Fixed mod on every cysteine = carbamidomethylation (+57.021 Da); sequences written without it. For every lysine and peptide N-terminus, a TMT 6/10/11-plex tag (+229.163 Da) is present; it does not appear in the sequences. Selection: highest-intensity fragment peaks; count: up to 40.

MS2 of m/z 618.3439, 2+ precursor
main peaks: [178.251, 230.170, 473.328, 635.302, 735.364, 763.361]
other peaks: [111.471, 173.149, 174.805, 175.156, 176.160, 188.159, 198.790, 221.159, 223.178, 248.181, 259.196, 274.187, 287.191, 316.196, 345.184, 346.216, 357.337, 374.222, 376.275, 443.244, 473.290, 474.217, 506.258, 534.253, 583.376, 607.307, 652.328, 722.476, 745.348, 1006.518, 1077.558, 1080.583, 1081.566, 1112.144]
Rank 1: GSCTQPK (0.99)
Modifications: only the fixed ones
Calculated monoisotopic mass: 1234.6746 Da
Backbone bonds with an ion: 6 of 6
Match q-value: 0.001
Protein's organism: Homo sapiens
Neutral mass: 1234.673 Da
Order taken from the database: none
Explained peaks:
  230.170 cleaved tag
  473.328 y(2)
  763.361 b(5)
  735.364 a(5)
  635.302 b(4)
  607.307 a(4)
  376.275 y(1)
  506.258 a(3)
  534.253 b(3)
  287.191 b(1)
  583.376 y(3)-H2O
  745.348 b(5)-H2O
  259.196 a(1)
  374.222 b(2)

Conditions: The sample under study is from Homo sapiens. Sample conditions: material: secretome (cell culture supernatant). The sample was digested using trypsin. Data were collected on Q Exactive.